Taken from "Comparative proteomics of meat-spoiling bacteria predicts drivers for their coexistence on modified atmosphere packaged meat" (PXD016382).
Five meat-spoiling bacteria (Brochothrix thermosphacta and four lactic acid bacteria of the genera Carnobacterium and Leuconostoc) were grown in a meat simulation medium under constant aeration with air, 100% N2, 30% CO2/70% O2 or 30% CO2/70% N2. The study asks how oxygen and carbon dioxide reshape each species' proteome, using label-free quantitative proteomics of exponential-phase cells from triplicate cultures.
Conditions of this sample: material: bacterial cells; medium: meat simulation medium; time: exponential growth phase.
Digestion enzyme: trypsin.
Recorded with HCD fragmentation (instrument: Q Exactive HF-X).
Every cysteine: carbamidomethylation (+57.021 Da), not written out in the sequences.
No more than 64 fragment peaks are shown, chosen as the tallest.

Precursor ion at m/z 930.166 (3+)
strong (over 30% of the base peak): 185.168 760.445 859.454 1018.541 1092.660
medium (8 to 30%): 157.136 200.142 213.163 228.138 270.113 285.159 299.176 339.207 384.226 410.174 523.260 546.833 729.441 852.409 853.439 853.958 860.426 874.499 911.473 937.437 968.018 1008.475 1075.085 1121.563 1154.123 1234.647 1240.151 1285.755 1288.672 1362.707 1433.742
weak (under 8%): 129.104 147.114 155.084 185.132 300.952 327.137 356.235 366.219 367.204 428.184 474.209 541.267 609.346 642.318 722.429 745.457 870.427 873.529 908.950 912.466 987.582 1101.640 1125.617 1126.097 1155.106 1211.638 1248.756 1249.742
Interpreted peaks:
- 760.445: y6
- 873.529: y7
- 853.958: y14²⁺
- 911.473: y15²⁺
- 968.018: y16²⁺
- 1018.541: y17²⁺
- 1075.085: y18²⁺
- 1125.617: y19²⁺
- 1154.123: y20²⁺
- 1211.638: y21²⁺
- 1240.151: y22²⁺
- 1288.672: y23²⁺
- 859.454: y23³⁺
- 213.163: b2
- 185.168: a2
- 270.113: internal-PGD
- 327.137: internal-PGDG
- 428.184: internal-PGDGT
- 541.267: internal-PGDGTI
Rank 1: LVPGDGTITIN(deam)GRDVENYIPFEVLR
How sure: highly likely, 90%
Modified residues: deamidation on N11 | Calculated monoisotopic mass: 2787.4443 Da | Matched intensity: 45% | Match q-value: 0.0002 | From protein: Small ribosomal subunit protein uS9 (rpsI, A0A1D2KUU8) | Protein positions: 21-45